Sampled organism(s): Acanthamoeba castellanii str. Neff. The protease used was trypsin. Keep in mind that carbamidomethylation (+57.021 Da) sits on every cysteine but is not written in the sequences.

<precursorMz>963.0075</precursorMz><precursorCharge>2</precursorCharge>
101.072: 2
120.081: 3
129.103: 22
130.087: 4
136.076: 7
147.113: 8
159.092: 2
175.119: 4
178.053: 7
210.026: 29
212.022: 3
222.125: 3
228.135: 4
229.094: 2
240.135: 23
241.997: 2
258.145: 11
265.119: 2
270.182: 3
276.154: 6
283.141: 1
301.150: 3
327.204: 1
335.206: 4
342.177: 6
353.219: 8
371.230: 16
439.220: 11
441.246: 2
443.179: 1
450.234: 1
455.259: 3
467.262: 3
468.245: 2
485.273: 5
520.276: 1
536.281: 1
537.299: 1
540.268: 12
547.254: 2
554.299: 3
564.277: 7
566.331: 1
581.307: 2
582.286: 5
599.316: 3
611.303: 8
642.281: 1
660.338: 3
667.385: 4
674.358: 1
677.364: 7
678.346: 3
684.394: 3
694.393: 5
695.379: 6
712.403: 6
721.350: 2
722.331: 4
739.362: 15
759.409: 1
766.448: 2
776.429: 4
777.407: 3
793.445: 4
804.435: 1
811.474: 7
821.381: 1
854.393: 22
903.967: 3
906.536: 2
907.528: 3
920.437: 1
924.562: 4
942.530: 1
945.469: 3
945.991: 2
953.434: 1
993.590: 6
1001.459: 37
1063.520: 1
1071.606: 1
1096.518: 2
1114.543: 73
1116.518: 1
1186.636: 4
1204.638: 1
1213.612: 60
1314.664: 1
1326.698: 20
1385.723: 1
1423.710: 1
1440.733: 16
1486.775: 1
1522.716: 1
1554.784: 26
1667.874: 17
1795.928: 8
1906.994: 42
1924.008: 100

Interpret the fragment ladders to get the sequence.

The neutral mass is 1924.000 Da for the 2+ precursor at m/z 963.0075.

y fragments, read from the C-terminus, starting with one water and one proton (19.018):
y1 147.113: +128.095 = K
y2 276.154: +129.041 = E
y3 439.220: +163.066 = Y
y4 540.268: +101.048 = T
y5 611.303: +71.035 = A
y6 739.362: +128.059 = Q
y7 854.393: +115.031 = D
y8 1001.459: +147.066 = F
y9 1114.543: +113.084 = L/I
y10 1213.612: +99.069 = V
y11 1326.698: +113.086 = L/I
y12 1440.733: +114.035 = N
y13 1554.784: +114.051 = N
y14 1667.874: +113.090 = L/I
Delta (MH+ - last y): 257.13 = a mass that would fit A + W, or E + K, or R + T

The b series is read from the N-terminus and starts from a proton (1.007):
b2 258.145: +257.138 = a mass that would fit E + K, or R + T
b3 371.230: +113.085 = L/I
b4 485.273: +114.043 = N
b5 599.316: +114.043 = N
b6 712.403: +113.087 = L/I
b7 811.474: +99.071 = V
b8 924.562: +113.088 = L/I

These singly charged ions give only part of the sequence: [257.138]LNNLVLFDQATYEK. Mass does not tell L from I, so L stands for either.

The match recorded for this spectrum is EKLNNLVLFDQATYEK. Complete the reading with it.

EK weighs 257.138, for the gap of 257.138.
The peptide's calculated mass is 1923.994 Da.

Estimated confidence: 99%
Labelled peaks: 147.113 [y1 +K], 276.154 [y2 +E], 439.220 [y3 +Y], 540.268 [y4 +T], 611.303 [y5 +A], 739.362 [y6 +Q], 854.393 [y7 +D], 1001.459 [y8 +F], 1114.543 [y9 +L], 1213.612 [y10 +V], 1326.698 [y11 +L], 1440.733 [y12 +N], 1554.784 [y13 +N], 1667.874 [y14 +L], 258.145 [b2 +EK], 371.230 [b3 +L], 485.273 [b4 +N], 599.316 [b5 +N], 712.403 [b6 +L], 811.474 [b7 +V], 924.562 [b8 +L], 1071.606 [b9 +F], 1186.636 [b10 +D], 1486.775 [b13 +QAT], 129.103 [y1-H2O], 130.087 [y1-NH3], 721.350 [y6-H2O], 722.331 [y6-NH3], 1096.518 [y9-H2O], 1423.710 [y12-NH3], 240.135 [b2-H2O], 353.219 [b3-H2O], 467.262 [b4-H2O], 468.245 [b4-NH3], 581.307 [b5-H2O], 582.286 [b5-NH3], 694.393 [b6-H2O], 695.379 [b6-NH3], 906.536 [b8-H2O], 907.528 [b8-NH3], 228.135 [internal LN], 229.094 [internal NN], 265.119 [internal TY], 283.141 [internal QAT-H2O], 301.150 [internal QAT], 327.204 [internal NLV], 342.177 [internal LNN], 441.246 [internal NNLV], 455.259 [internal LNNL], 101.072 [immonium Q], 120.081 [immonium F], 136.076 [immonium Y]